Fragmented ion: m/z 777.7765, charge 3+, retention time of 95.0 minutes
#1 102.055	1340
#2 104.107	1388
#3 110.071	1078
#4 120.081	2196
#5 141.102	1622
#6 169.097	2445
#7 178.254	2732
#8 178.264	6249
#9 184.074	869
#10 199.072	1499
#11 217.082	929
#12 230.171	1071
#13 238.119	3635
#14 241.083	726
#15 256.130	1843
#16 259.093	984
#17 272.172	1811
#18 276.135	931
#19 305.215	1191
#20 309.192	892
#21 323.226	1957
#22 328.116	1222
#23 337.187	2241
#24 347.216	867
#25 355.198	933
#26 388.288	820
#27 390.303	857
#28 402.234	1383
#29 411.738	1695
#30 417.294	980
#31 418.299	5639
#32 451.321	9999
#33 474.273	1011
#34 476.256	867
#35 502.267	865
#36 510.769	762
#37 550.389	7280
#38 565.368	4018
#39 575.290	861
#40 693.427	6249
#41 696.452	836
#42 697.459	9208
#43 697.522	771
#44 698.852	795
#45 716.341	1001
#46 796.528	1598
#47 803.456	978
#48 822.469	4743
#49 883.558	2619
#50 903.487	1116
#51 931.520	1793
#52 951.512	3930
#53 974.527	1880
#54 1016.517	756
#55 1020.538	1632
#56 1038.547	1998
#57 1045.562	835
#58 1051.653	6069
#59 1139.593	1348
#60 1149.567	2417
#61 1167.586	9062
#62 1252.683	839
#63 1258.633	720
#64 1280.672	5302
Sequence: [+304.2071]-IFQEESEIPASVFVK[+304.2071]
Certainty: 0.99
Modifications: a TMTpro tag on the N-terminus and a TMTpro tag on K15 | Monoisotopic mass: 2330.3019 Da | Matched intensity: 71% | Cleavages seen: 13 of 14 | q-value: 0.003 | Taxon: Mus musculus | Specificity: one end was not made by the enzyme
Peaks accounted for: y(1) = 451.321, y(2) = 550.389, y(3) = 697.459, y(4) = 796.528, y(5) = 883.558, y(7) = 1051.653, b(1) = 418.299, b(2) = 565.368, b(3) = 693.427, b(4) = 822.469, b(5) = 951.512, b(6) = 1038.547, b(7) = 1167.586, b(8) = 1280.672, b(6)-H2O = 1020.538, b(7)-H2O = 1149.567, a(1) = 390.303, a(7) = 1139.593, a(8) = 1252.683, int(PA-CO) = 141.102, int(PA) = 169.097, int(ES-H2O) = 199.072, int(ES) = 217.082, int(PAS-H2O) = 238.119, int(EE-H2O) = 241.083, int(PAS) = 256.130, int(EE) = 259.093, int(FQ) = 276.135, int(PASV) = 355.198, int(PASVF) = 502.267, E immonium = 102.055, F immonium = 120.081, intact tag = 305.215

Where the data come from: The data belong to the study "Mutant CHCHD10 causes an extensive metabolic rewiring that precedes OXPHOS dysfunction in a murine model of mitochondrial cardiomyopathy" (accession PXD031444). The origin of the sample is Mus musculus. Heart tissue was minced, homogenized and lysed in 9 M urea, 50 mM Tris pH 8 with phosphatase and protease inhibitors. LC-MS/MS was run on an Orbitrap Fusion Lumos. The sample: material: heart. Digestion: trypsin. Acquisition details: instrument Orbitrap Fusion Lumos, fragmentation HCD.